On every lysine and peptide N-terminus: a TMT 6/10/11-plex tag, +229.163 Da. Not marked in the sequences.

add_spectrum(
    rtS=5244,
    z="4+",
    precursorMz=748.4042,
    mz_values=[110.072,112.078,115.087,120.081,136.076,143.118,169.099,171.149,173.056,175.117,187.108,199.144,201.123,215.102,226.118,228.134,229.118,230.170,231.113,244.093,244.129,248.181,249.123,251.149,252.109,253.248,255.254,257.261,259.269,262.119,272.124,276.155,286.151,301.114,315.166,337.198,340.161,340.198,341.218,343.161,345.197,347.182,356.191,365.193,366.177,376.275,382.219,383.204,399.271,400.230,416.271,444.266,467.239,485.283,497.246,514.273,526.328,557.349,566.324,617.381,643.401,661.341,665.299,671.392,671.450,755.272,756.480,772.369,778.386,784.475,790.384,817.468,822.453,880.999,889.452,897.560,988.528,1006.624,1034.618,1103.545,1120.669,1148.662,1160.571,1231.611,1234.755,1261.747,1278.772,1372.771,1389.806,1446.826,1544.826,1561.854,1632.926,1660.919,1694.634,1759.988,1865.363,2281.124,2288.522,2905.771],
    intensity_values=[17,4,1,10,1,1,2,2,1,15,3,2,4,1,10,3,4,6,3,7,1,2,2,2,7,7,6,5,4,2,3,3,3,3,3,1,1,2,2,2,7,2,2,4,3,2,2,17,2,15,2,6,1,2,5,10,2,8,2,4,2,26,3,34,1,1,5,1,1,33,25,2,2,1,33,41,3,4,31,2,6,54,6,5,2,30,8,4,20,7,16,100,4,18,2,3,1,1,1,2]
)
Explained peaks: 175.117 y1; 400.230 y3; 514.273 y4; 661.341 y5; 790.384 y6; 889.452 y7; 988.528 y8; 1103.545 y9; 1160.571 y10; 1231.611 y11; 345.197 b1; 444.266 b2; 557.349 b3; 671.392 b4; 784.475 b5; 897.560 b6; 1034.618 b7; 1148.662 b8; 1261.747 b9; 1389.806 b10; 1446.826 b11; 1561.854 b12; 1660.919 b13; 1759.988 b14; 286.151 y2-NH3; 382.219 y3-H2O; 383.204 y3-NH3; 497.246 y4-NH3; 249.123 y4-NH3 2+; 772.369 y6-H2O; 566.324 b8-NH3 2+; 1372.771 b10-NH3; 1544.826 b12-NH3; 822.453 b13-NH3 2+; 416.271 a2; 643.401 a4; 756.480 a5; 1006.624 a7; 1120.669 a8; 1632.926 a13; 171.149 internal-VV-CO; 173.056 internal-GD; 187.108 internal-DV-CO; 199.144 internal-VV; 201.123 internal-VE-CO; 215.102 internal-DV; 226.118 internal-PQ; 228.134 internal-LN; 229.118 internal-VE; 244.093 internal-AGD; 251.149 internal-LH; 252.109 internal-HN; 262.119 internal-FN; 272.124 internal-GDV; 301.114 internal-QGD; 340.161 internal-NPQ; 341.218 internal-LNI; 343.161 internal-VAGD; 356.191 internal-NLQ; 365.193 internal-LHN; 110.072 immonium H; 120.081 immonium F; 230.170 whole tag
Peptide: DVLNILHNLQGDVVAGDVVEFNPQR
Reliability: 99%
Chemical formula: C129[13C]4H213N36[15N]O41; Monoisotopic mass: 2989.5824 Da; Mass error: +1.8 ppm; Share of listed intensity explained: 88%; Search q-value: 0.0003; From protein: arginase (KIW84_076429, A0A9D4VY69); Species: Pisum sativum

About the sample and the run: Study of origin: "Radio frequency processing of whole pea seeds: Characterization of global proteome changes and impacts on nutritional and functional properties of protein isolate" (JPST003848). The sample originates from Lathyrus oleraceus subsp. oleraceus. The digesting enzyme was trypsin. Data were collected on Q Exactive.